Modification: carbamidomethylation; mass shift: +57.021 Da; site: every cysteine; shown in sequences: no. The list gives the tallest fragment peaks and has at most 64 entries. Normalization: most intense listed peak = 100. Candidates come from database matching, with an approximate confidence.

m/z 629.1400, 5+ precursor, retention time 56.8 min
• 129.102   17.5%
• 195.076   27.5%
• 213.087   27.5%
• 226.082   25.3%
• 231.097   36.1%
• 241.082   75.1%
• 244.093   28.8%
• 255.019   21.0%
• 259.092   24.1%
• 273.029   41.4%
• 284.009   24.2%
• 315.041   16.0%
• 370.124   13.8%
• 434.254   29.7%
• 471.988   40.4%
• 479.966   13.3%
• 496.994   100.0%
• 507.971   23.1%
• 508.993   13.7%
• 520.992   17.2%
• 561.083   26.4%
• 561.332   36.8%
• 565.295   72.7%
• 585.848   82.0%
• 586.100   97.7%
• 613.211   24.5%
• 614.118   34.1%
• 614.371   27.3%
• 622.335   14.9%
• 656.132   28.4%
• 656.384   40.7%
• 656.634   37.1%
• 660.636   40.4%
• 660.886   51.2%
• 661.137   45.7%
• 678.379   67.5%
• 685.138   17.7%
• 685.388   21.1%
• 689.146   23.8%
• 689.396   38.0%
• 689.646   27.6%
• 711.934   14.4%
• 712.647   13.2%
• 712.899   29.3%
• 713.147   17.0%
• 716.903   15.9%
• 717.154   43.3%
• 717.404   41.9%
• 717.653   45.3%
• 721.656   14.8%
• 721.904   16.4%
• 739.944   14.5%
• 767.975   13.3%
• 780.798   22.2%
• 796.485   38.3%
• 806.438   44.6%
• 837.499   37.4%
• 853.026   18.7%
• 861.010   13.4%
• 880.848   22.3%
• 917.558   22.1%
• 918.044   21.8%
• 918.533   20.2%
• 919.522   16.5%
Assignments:
y3 +KMR	434.254
y4 +M	565.295
y5 +I	678.379
y6 +Q	806.438
y7 +I	919.522
y22+++	880.848
b2 +EE	259.092
b2-H2O	241.082
b3-H2O	370.124
b5-H2O	613.211
a2	231.097
Shortlist: {"EEENEGIVQLRILRTQ[+0.9840]EAIIQIMKMR": "40%", "EEENEGIVQ[+0.9840]LRILRTQEAIIQIMKMR": "35%", "EEEN[+0.9840]EGIVQLRILRTQEAIIQIMKMR": "10%"}
Localization is not certain.
Species: Homo sapiens

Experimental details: The biological source of the sample is Homo sapiens. Proteins were digested with trypsin. Ions fragmented via HCD.